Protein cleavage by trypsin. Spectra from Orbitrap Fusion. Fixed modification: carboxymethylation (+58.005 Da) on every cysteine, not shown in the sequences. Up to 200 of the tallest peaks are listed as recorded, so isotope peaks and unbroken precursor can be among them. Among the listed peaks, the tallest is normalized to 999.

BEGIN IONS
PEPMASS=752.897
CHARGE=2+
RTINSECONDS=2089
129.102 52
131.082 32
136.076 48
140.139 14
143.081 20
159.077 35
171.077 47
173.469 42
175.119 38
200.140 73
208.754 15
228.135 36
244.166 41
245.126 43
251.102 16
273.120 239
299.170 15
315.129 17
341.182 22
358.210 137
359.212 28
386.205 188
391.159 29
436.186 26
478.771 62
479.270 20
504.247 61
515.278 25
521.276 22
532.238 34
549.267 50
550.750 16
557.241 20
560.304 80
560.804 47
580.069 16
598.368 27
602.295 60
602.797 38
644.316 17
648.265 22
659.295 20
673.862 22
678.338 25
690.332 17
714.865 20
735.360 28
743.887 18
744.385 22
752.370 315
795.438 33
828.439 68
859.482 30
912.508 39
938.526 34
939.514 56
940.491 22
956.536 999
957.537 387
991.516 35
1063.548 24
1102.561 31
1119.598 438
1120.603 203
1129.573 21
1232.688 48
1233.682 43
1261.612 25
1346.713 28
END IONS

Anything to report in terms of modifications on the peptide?
No modification to report.

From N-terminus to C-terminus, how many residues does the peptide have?
It has 13 residues.

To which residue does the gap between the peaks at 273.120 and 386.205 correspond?
Observed difference: 113.085. Matching residue: leucine or isoleucine (L/I). Residue mass: 113.084.

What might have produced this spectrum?
SANIYPNFRPTPK, probability 0.99

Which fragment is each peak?
956.536: y8
1119.598: y9
957.537: y8 isotope
273.120: b3
1120.603: y9 isotope
386.205: b4
358.210: a4
560.304: y9²⁺
200.140: internal-NI-CO
478.771: y8²⁺
939.514: y8-NH3
129.102: y1-H2O
549.267: b5
1232.688: y10
136.076: immonium Y
560.804: y9²⁺ isotope
1233.682: y10 isotope
245.126: a3
244.166: y2
228.135: internal-NI
159.077: b2
532.238: b5-NH3
938.526: y8-H2O
131.082: a2
1102.561: y9-NH3
859.482: y7
1346.713: y11
359.212: a4 isotope
598.368: y5
515.278: internal-PNFR
673.862: y11²⁺
744.385: precursor-NH3²⁺
521.276: a5
479.270: y8²⁺ isotope
299.170: internal-ANI

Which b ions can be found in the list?
b2, b3, b4 and b5.

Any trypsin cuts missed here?
None present.

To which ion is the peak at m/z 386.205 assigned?
That's b4 at m/z 386.205, in other words the first 4 residues (SANI), charge 1+.

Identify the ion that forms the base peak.
Ion: y8. m/z: 956.536. Corresponds to the last 8 residues (PNFRPTPK), charge 1+.